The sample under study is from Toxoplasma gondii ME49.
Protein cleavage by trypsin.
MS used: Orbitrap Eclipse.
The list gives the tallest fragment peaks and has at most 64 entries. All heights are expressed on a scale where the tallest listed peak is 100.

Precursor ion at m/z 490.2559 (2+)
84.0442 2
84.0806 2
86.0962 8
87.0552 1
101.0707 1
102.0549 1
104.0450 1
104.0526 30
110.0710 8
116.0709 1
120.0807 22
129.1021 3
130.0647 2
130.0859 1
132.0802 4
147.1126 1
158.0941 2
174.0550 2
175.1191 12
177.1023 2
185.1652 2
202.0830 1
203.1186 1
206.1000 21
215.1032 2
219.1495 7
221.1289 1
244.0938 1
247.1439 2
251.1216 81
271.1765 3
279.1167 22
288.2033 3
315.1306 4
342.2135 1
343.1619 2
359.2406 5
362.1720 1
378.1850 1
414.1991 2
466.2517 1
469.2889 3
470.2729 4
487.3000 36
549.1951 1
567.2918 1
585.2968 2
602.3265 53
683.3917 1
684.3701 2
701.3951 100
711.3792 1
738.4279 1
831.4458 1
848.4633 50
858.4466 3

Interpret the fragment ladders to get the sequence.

The neutral mass calculated from the precursor m/z 490.2559 and charge 2+ is 978.497 Da.

The y ions, taken from the C-terminus, build up from water plus a proton (19.018):
y1 175.1191: +156.1013 = R
y2 288.2033: +113.0842 = L/I
y3 359.2406: +71.0373 = A
y4 487.3000: +128.0594 = Q
y5 602.3265: +115.0265 = D
y6 701.3951: +99.0686 = V
y7 848.4633: +147.0682 = F
Step from the final y ion to the whole peptide (MH+): 131.04 = M

The b ladder begins at 1.007 (a proton) and is read from the N-terminus:
b2 279.1167: +278.1094 = a gap that could be D + Y, or F + M
b3 378.1850: +99.0683 = V

MFVDQAIR matches; calculated mass 978.496 Da. The steps do not tell L from I, so the letters chosen there are not shown by the ladders.

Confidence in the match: near certain
Explained peaks: 701.40 is y6, 251.12 is a2, 602.33 is y5, 848.46 is y7, 487.30 is y4, 104.05 is imm M, 279.12 is b2, 120.08 is imm F, 175.12 is y1, 86.10 is imm L/I, 219.15 is internal FV-CO, 359.24 is y3, 470.27 is y4-NH3, 315.13 is internal DQA, 271.18 is y2-NH3, 288.20 is y2, 469.29 is y4-H2O, 585.30 is y5-NH3, 343.16 is internal VDQ, 414.20 is internal VDQA, 84.04 is imm Q-NH3, 158.09 is y1-NH3, 247.14 is internal FV, 684.37 is y6-NH3, 215.10 is internal VD, 244.09 is internal DQ, 378.19 is b3, 101.07 is imm Q, 342.21 is y3-NH3, 362.17 is internal FVD